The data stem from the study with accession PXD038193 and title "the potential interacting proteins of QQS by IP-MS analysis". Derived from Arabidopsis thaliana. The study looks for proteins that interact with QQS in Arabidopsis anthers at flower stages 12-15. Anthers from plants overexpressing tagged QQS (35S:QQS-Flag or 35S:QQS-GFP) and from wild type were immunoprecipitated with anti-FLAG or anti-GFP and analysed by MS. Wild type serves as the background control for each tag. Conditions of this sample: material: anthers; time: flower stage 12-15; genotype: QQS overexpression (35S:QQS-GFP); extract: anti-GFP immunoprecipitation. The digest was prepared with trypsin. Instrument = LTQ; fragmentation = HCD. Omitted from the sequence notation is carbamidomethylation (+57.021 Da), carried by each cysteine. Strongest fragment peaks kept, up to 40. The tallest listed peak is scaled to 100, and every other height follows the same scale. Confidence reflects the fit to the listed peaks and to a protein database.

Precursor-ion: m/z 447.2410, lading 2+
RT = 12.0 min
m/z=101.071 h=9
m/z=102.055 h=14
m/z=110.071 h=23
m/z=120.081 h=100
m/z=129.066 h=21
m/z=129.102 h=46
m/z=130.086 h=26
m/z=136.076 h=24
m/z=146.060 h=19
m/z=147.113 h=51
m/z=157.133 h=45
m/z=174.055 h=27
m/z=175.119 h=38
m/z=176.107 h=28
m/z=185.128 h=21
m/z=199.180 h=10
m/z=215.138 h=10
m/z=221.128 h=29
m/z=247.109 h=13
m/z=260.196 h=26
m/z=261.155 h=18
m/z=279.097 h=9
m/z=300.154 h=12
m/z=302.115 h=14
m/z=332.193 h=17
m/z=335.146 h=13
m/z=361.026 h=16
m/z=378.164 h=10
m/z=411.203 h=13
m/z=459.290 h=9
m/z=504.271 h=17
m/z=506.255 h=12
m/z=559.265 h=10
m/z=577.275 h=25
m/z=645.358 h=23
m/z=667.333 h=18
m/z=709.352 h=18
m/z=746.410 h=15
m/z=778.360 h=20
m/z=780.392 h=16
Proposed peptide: LADYVANK - confident
Elemental formula: C40H64N10O13
Intensity explained: 34%
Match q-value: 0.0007
Peptide ends: one end was not made by the enzyme
Residues the ladder does not order: Y4-V5
Identified fragments:
147.11	y1
129.10	y1-18
157.13	a2
130.09	y1-17
136.08	Imm-Y
185.13	b2
709.35	y6
261.16	y2
332.19	y3
780.39	y7
300.15	b3
378.16	internal DYV